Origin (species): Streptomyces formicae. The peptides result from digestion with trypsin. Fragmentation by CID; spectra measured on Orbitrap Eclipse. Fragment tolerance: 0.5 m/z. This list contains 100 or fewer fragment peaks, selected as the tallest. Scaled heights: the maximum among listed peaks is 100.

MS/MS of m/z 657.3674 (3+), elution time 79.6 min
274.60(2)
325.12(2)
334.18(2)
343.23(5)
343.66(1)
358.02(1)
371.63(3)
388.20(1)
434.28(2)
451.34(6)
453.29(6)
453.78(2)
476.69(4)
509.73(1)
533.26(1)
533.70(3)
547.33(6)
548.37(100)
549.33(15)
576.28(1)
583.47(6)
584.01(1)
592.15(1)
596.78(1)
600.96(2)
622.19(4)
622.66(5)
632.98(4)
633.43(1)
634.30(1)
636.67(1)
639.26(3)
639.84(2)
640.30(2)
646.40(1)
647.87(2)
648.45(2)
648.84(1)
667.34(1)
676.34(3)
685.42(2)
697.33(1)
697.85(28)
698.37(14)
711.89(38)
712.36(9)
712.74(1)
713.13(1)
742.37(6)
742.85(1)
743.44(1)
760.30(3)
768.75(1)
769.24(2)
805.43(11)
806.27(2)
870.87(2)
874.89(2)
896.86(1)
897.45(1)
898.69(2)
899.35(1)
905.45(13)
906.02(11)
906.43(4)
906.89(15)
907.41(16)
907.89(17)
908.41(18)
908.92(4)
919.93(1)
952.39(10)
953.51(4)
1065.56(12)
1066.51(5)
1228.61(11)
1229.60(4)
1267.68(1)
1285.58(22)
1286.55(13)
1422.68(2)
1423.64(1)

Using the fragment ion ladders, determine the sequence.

The precursor at m/z 657.3674 with charge 3+ has a neutral mass of 1969.080 Da.

With water plus a proton (19.018) as the starting point, the y ladder from the C-terminus reads:
y1 451.34: +432.32 = K(+304.21)
y2 548.37: +97.03 = P
y4 742.37: +194.00 = perhaps G + H, or P + P (order unknown)
y5 905.45: +163.08 = Y
What remains between the final y ion and the whole peptide (MH+)? 1064.64 = a gap, not read here

b ladder from the N-terminus, baseline proton = 1.007:
b2 547.33: +546.32 = perhaps E + L/I, or N + Q, after taking off the terminal +304.21 (order unknown)
b3 676.34: +129.01 = E
b4 805.43: +129.09 = E
b5 952.39: +146.96 = F
b6 1065.56: +113.17 = L/I
b7 1228.61: +163.05 = Y
b8 1285.58: +56.97 = G
b9 1422.68: +137.10 = H
Step from the last b ion to MH+ less water: 529.40 = perhaps K(+304.21) + P (order unknown)

Putting the steps together: {546.32}EEFLYGHPK(+304.21). This is not a full sequence. Any L could be I.

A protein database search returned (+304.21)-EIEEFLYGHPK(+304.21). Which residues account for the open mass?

546.32: (+304.21)-EI, 546.334 by calculation
The whole peptide comes to 1969.081 Da, against 1969.080 measured.

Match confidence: high
Assignments: y1 (451.34); y2 (548.37); y3++ (343.23); y4 (742.37); y4++ (371.63); y5 (905.45); y5++ (453.29); y7++ (583.47); y8++ (647.87); b2 (547.33); b3 (676.34); b4 (805.43); b5 (952.39); b5++ (476.69); b6 (1065.56); b7 (1228.61); b8 (1285.58); b9 (1422.68); b9++ (711.89); y2 13C (549.33); b4 13C (806.27); b5 13C (953.51); b6 13C (1066.51); b7 13C (1229.60); b8 13C (1286.55)